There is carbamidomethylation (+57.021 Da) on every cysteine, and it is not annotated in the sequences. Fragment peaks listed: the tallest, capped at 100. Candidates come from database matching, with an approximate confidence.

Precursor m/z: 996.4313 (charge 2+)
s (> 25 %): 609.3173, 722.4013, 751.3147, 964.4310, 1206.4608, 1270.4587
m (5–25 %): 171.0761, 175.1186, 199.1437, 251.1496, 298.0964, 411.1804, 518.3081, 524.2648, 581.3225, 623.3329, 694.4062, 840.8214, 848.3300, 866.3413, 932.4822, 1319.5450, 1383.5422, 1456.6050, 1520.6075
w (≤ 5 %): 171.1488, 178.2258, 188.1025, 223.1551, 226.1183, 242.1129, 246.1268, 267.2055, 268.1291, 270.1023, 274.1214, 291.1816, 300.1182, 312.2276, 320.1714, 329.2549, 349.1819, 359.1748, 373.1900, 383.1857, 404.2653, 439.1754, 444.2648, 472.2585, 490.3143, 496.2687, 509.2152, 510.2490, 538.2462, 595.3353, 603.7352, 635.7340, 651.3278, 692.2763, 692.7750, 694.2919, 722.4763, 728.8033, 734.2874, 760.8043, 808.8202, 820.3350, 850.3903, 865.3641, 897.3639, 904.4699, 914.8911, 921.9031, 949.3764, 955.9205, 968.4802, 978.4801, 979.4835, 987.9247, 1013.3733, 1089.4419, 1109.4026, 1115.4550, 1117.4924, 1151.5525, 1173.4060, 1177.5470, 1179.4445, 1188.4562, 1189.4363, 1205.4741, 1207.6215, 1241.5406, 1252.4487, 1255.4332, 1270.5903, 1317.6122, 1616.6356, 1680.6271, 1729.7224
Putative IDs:
1. VVICHLPCM(+15.99)N(+0.98)GGQCSSR - 99%
Mods: oxidation on M9 and deamidation on N10
Calculated mass: 1990.8482 Da
Precursor mass error: -0.1 ppm
Explained intensity: 83%
Cleavages seen: 13 of 16
From protein: Latent-transforming growth factor beta-binding protein 1 (LTBP1, Q14766)
Organism: Homo sapiens
Assigned peaks: 1206.46 (y11-CH4SO), 1270.46 (y11), 751.31 (y7), 722.40 (b6), 609.32 (b5), 964.43 (precursor-CH4SO++), 411.18 (int. ICH), 581.32 (a5), 694.41 (a6), 1319.55 (y12-CH4SO), 199.14 (b2), 866.34 (y8), 298.10 (int. CH), 1383.54 (y12), 1456.61 (y13-CH4SO), 848.33 (y8-H2O), 524.26 (int. ICHL), 840.82 (y14++), 175.12 (y1), 1520.61 (y13), 251.15 (int. HL), 1241.54 (b10), 472.26 (b4), 510.25 (int. VICH), 223.16 (int. HL-CO), 760.80 (y13++), 312.23 (b3), 1616.64 (y14-CH4SO), 1252.45 (y11-H2O), 897.36 (y15++), 865.36 (y15-CH4SO++), 1177.55 (b10-CH4SO), 171.15 (a2), 635.73 (y11++), 808.82 (y14-CH4SO++), 979.48 (b8), 270.10 (int. CH-CO), 1680.63 (y14), 949.38 (y9-CH4SO), 1173.41 (y10), 1109.40 (y10-CH4SO), 274.12 (int. IC), 509.22 (y4), 728.80 (y13-CH4SO++), 694.29 (y6), 1729.72 (y15-CH4SO), 734.29 (y7-NH3), 987.92 (precursor-NH3++), 246.13 (int. IC-CO), 692.78 (y12++ iso1), 444.26 (a4), 373.19 (int. VIC), 349.18 (y3), 692.28 (y12++), 603.74 (y11-CH4SO++), 1013.37 (y9)

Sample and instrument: The sample was prepared from Homo sapiens. The study characterizes the extracellular matrix of primary liver cancers (hepatocellular carcinoma and cholangiocarcinoma) by decellularizing tumor and adjacent liver tissue and profiling the matrix proteome, alongside mechanical testing. Tumor and adjacent non-tumor matrix scaffolds from patients were analyzed by label-free proteomics, some with repeat injections. Protease used: trypsin. Tandem mass spectra were obtained on Orbitrap Fusion Lumos by means of HCD fragmentation.